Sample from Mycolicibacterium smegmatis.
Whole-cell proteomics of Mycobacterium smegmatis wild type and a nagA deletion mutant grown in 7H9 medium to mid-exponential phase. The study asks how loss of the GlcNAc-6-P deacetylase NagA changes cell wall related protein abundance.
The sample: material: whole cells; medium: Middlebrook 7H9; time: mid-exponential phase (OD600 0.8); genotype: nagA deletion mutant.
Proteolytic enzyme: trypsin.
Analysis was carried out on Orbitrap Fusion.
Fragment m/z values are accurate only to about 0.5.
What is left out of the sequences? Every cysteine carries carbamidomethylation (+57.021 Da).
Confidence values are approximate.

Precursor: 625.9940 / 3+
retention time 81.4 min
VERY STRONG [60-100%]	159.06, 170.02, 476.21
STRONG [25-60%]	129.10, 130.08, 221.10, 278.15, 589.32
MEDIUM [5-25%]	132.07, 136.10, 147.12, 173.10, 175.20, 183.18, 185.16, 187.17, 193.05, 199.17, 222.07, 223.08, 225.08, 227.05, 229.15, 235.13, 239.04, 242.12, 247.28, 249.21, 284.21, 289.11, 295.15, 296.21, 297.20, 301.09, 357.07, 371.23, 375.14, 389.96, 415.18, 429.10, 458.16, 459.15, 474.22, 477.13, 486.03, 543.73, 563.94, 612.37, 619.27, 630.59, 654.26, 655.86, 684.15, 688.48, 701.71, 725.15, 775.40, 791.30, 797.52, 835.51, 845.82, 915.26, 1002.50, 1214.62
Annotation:
- 147.12: y1 +K
- 278.15: y2 +M
- 476.21: y4 +PT
- 589.32: y5 +I
- 295.15: y5(2+)
- 688.48: y6 +V
- 835.51: y7 +F
- 725.15: y13(2+)
- 284.21: b2 +WP
- 371.23: b3 +S
- 129.10: y1-H2O
- 159.06: immonium W
- 477.13: y4 13C
Best hit: WPSGIKDGAEFVIPTMK [very strong, 99%]
PTMs: none
Chemical formula: C87H134N20O24S
Share of listed intensity explained: 35%
Protein match: methylmalonate-semialdehyde dehydrogenase (CoA acylating) (mmsA, I7F8Q0)
Location: 490-506
Measured neutral mass: 1874.960 Da
Order not fixed by the main ion series: W1-P2, I5-E10, P14-T15